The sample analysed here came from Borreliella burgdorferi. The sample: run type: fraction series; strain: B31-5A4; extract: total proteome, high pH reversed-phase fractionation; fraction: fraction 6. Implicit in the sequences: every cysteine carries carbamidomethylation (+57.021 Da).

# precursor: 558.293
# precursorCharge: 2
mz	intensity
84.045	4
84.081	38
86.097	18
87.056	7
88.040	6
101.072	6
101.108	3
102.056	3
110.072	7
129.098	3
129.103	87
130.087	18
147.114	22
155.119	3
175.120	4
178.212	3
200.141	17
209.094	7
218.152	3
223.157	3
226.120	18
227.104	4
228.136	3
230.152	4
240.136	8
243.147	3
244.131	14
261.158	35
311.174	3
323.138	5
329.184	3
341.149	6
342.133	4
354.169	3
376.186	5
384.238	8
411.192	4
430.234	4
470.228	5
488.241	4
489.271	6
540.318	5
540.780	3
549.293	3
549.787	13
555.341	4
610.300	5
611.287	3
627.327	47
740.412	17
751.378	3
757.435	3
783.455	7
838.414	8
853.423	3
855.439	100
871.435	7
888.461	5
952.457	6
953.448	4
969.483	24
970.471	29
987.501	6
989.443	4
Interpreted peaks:
b7 855.439
y1-H2O 129.103
b5 627.327
immonium K-NH3 84.081
y2 261.158
b8 969.483
y1 147.114
y1-NH3 130.087
immonium L/I 86.097
b6 740.412
a2 200.141
y2-NH3 244.131
precursor-NH3^2 549.787
b7-NH3 838.414
b3 384.238
a1 87.056
y7-NH3 871.435
y4 489.271
immonium Q 101.072
immonium D 88.040
b8-NH3 952.457
y7 888.461
y3 376.186
b5-NH3 610.300
immonium Q-NH3 84.045
b8-NH3 13C 953.448
y2-H2O 243.147
b2 228.136
immonium K 101.108
precursor-H2O^2 549.293
Proposed sequence: NIRQDLN(deam)NK
Chance of being right: 99%
Bond coverage: 6 of 8